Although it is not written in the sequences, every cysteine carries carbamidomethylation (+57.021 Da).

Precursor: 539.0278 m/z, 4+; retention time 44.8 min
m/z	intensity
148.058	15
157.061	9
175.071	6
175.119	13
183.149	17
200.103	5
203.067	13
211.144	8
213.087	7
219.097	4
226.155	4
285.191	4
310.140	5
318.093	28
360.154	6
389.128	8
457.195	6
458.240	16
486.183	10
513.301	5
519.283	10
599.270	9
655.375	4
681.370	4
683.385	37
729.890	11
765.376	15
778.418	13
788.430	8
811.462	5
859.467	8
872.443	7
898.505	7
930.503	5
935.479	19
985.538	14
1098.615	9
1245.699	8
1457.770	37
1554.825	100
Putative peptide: SDDAPLPPDFLSSKPKPADR
Confidence in the match: 99%
Modified residues: none; Precursor mass error: +0.9 ppm; Explained intensity: 71%; Bond coverage: 14 of 19; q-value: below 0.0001; Protein match: Nucleoporin Nup159/Nup146 N-terminal domain-containing protein (SMACR_04904, A0A8S8ZPS7); Protein positions: 847-866
Marked peaks:
148.058	15	?
157.061	9	?
175.071	6	a2+
175.119	13	y1+
183.149	17	int. PL-CO
200.103	5	?
203.067	13	b2+
211.144	8	int. PL
213.087	7	int. PD
219.097	4	?
226.155	4	int. KP
285.191	4	?
310.140	5	int. PPD
318.093	28	b3+
360.154	6	int. PDF
389.128	8	b4+
457.195	6	?
458.240	16	y4+
486.183	10	b5+
513.301	5	?
519.283	10	?
599.270	9	b6+
655.375	4	?
681.370	4	?
683.385	37	y6+
729.890	11	?
765.376	15	?
778.418	13	?
788.430	8	?
811.462	5	y7+
859.467	8	?
872.443	7	?
898.505	7	y8+
930.503	5	?
935.479	19	?
985.538	14	y9+
1098.615	9	y10+
1245.699	8	y11+
1457.770	37	y13+
1554.825	100	y14+

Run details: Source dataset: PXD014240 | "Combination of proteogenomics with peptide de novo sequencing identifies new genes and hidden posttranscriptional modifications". This sample is of Sordaria macrospora origin. Sample conditions: strain: R19027 (wild type); genotype: wild type; genome: PRJNA391581; material: mycelium; time: 7 days; medium: BMM liquid medium; method: trypsin digestion, pH 8. Proteins were digested with trypsin.